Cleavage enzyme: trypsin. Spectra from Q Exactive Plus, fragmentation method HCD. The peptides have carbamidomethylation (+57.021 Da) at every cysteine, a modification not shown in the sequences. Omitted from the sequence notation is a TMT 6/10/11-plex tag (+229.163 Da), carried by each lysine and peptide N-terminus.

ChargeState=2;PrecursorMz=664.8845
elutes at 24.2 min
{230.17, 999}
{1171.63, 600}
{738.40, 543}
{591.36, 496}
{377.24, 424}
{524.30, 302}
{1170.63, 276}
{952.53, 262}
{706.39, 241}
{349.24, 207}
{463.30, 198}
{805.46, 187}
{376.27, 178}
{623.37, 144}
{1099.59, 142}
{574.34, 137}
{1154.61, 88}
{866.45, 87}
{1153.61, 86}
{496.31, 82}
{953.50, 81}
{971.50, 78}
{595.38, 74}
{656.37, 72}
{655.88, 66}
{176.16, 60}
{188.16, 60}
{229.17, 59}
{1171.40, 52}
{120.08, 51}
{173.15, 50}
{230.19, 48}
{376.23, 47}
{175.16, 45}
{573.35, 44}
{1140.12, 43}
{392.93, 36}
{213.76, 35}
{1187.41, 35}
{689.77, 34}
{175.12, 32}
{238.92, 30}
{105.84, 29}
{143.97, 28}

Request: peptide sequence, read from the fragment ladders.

Precursor record: m/z 664.8845 | charge 2+ | neutral mass 1327.754 Da.

We read the y series from the C-terminus, starting from water plus a proton (19.018):
y1 376.27: +357.25 = K(+229.16)
y2 463.30: +87.03 = S
y3 591.36: +128.06 = Q
y4 706.39: +115.03 = D
y5 805.46: +99.07 = V
y6 952.53: +147.07 = F
From the last y ion to the whole peptide (MH+): 376.23 = F with the terminal +229.16

b series (read from the N-terminus; start 1.007, a proton):
b1 377.24: +376.23 = F with the terminal +229.16
b2 524.30: +147.06 = F
b3 623.37: +99.07 = V
b4 738.40: +115.03 = D
b5 866.45: +128.05 = Q
b6 953.50: +87.05 = S
Delta (MH+ - H2O - last b): 357.25 = K(+229.16)

The matched peptide is FFVDQSK, calculated mass 1327.754 Da.

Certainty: secure
Peaks accounted for: 120.08 [F immonium]; 230.17 [cleaved tag]; 349.24 [a1]; 376.27 [y1]; 377.24 [b1]; 463.30 [y2]; 496.31 [a2]; 524.30 [b2]; 573.35 [y3-H2O]; 574.34 [y3-NH3]; 591.36 [y3]; 595.38 [a3]; 623.37 [b3]; 655.88 [precursor-H2O 2+]; 656.37 [precursor-NH3 2+]; 706.39 [y4]; 738.40 [b4]; 805.46 [y5]; 866.45 [b5]; 952.53 [y6]; 953.50 [b6]